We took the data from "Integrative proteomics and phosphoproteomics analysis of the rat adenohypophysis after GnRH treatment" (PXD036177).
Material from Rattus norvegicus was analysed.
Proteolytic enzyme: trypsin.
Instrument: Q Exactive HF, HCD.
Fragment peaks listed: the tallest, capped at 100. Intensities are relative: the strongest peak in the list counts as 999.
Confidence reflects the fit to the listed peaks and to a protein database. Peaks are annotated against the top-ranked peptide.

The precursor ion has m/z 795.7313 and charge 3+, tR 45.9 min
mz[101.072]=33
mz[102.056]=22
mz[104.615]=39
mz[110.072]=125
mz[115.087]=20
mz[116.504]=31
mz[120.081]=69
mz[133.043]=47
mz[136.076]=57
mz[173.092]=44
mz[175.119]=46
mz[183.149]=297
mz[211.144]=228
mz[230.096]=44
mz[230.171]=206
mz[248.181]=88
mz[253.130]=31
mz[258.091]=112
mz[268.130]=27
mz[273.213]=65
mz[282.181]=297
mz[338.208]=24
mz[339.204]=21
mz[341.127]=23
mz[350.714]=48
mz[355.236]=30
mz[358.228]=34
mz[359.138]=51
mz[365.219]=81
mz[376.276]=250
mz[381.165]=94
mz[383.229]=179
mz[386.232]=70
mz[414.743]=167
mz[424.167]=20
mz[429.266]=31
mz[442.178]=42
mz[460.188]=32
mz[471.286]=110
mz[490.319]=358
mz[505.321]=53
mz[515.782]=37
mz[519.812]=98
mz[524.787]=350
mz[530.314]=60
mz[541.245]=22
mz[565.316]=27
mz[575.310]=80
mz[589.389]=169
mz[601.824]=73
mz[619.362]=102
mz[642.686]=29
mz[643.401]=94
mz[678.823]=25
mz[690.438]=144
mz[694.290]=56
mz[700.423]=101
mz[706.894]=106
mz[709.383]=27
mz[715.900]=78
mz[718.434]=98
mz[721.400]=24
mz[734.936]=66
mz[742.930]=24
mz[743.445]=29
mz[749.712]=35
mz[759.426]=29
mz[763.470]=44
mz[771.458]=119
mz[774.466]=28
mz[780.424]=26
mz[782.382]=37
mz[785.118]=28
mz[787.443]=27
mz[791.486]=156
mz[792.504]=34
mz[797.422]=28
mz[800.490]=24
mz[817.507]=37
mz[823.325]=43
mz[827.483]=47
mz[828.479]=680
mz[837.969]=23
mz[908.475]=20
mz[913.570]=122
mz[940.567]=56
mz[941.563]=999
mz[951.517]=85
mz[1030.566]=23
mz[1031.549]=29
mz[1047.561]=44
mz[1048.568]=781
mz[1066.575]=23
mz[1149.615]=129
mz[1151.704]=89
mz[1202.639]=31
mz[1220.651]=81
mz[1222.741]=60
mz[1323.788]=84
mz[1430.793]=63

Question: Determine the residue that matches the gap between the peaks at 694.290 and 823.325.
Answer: The distance between the peaks is 129.035, which fits the residue mass of glutamate (E), 129.043.

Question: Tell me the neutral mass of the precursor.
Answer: Take the m/z, subtract 1.00728, multiply what remains by 3, and you get 2384.172 Da.

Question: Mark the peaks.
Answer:
376.28 y1 +K(tmt)
505.32 y2 +E
619.36 y3 +N
718.43 y4 +V
817.51 y5 +V
1048.57 y7 +C(cam)A
524.79 y7(2+)
381.17 b1 +(tmt)-C(triox)
694.29 b4 +PTD
823.33 b5 +E
700.42 y4-H2O
350.71 y4-H2O(2+)
1030.57 y7-H2O
1031.55 y7-NH3
515.78 y7-H2O(2+)
102.06 immonium E
133.04 immonium C(cam)
230.17 tag ion

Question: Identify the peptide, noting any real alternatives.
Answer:
1) (tmt)-C(triox)PTDELSLSNC(cam)AVVNEK(tmt): 90%

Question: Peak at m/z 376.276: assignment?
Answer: The ion y1 gives the peak at m/z 376.276; it corresponds to the last residue (K), charge 1+.

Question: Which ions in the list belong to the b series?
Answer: b1, b4 and b5.